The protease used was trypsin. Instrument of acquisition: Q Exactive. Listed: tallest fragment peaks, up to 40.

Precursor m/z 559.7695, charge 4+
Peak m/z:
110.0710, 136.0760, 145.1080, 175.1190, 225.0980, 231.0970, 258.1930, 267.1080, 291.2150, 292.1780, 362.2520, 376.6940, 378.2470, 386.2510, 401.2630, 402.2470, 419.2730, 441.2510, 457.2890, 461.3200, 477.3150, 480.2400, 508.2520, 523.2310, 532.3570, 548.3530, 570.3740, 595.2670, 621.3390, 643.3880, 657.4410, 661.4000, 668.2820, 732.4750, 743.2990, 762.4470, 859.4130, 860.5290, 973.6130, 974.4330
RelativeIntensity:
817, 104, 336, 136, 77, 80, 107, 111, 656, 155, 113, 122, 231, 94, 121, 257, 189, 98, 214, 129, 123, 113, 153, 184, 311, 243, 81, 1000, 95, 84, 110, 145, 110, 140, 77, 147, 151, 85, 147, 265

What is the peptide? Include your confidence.
(itraq4)-FMGDPSHEYEHTELQK(itraq4), 99%

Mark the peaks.
y1 291.2150
y2 419.2730
y3 532.3570
y4 661.4000
y5 762.4470
b1 292.1780
b3 480.2400
b4 595.2670
b8^2+ 523.2310
y2-H2O 401.2630
y2-NH3 402.2470
y4-H2O 643.3880
y6-H2O^2+ 441.2510
internal SH 225.0980
internal TE 231.0970
internal HE 267.1080
internal PSHEYE 743.2990
Imm-H 110.0710
Imm-Y 136.0760
tag ion 145.1080

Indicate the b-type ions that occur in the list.
b1, b3, b4 and b8.

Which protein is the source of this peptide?
Radial spoke head protein 9 homolog (Rsph9, Q9D9V4), residues 103 to 118.

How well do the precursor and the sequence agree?
m/z (calc) = 559.7700; error = -0.9 ppm.